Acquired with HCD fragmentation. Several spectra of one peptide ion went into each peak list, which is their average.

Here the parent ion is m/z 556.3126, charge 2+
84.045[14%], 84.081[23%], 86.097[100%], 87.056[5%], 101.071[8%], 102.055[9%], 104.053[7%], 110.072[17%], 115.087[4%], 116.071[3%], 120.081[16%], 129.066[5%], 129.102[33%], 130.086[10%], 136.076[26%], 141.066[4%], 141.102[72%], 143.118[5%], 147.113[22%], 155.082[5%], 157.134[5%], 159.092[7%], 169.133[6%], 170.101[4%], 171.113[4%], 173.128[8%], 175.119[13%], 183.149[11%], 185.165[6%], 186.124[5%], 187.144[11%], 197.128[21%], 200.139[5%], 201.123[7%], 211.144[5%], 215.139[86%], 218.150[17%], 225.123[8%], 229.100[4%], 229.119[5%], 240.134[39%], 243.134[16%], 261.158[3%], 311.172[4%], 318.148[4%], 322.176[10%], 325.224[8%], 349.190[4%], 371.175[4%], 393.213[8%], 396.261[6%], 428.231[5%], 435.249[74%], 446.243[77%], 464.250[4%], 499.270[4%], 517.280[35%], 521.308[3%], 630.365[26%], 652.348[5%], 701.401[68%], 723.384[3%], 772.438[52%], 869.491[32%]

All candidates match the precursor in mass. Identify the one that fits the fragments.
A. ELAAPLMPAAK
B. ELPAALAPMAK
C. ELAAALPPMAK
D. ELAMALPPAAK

B
Ion types: b and y; matched: 7 for A, 11 for B, 7 for C and 5 for D.

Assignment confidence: 99%
Annotated peaks:
y1 +K: 147.11
y2 +A: 218.15
y3 +M: 349.19
y4 +P: 446.24
y5 +A: 517.28
y6 +L: 630.37
y7 +A: 701.40
y8 +A: 772.44
y9 +P: 869.49
y9^2: 435.25
b2 +EL: 243.13
y1-H2O: 129.10
y1-NH3: 130.09
y2-H2O: 200.14
y2-NH3: 201.12
y4-H2O: 428.23
b2-H2O: 225.12
b3-H2O: 322.18
b4-H2O: 393.21
b5-H2O: 464.25
a1: 102.06
a2: 215.14
int LP-CO: 183.15
int LP: 211.14
int PM: 229.10
int PAA: 240.13
int APMA: 371.18
int PAALAP: 521.31
immonium E-H2O: 84.05
immonium K-NH3: 84.08
immonium L/I: 86.10
immonium M: 104.05